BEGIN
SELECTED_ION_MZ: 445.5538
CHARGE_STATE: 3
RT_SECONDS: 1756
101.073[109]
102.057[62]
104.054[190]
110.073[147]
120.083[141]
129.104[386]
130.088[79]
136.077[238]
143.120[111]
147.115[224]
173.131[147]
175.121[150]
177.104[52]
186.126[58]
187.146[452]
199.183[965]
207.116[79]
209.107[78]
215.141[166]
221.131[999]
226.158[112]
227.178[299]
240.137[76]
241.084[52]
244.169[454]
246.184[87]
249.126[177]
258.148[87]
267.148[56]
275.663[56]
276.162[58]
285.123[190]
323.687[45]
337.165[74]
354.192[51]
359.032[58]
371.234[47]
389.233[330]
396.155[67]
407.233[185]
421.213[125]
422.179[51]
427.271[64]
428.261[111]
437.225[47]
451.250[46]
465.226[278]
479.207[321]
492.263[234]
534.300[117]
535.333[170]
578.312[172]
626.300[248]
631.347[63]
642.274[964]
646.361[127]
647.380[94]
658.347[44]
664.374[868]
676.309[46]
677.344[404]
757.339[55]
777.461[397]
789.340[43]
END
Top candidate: AHQQLMGGVQHE [highly likely, 90%]
PTMs: none
Formula: C55H87N19O18S
Calculated mass: 1333.6197 Da
Intensity explained: 13%
Cleavages seen: 6 of 11
Neutral mass: 1333.640 Da
Assigned peaks: {"101.07": "imm(Q)", "102.06": "imm(E)", "104.05": "imm(M)", "110.07": "imm(H)", "209.11": "b2", "285.12": "y2", "337.17": "b3", "396.16": "y3-NH3", "465.23": "b4", "578.31": "b5", "626.30": "y6", "757.34": "y7"}
Probably mixed in: LLEKYPK (2+, m/z 445.78): y1 147.12, b2 227.18, y2 244.17, y3 407.23, y4 535.33, b5 647.38, y5 664.37, y6 777.46

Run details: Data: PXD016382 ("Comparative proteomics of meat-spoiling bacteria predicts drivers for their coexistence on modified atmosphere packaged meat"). Conditions of this sample: material: bacterial cells; medium: meat simulation medium; time: exponential growth phase. Protease: trypsin. Spectra were acquired by HCD fragmentation; the instrument was Q Exactive HF-X.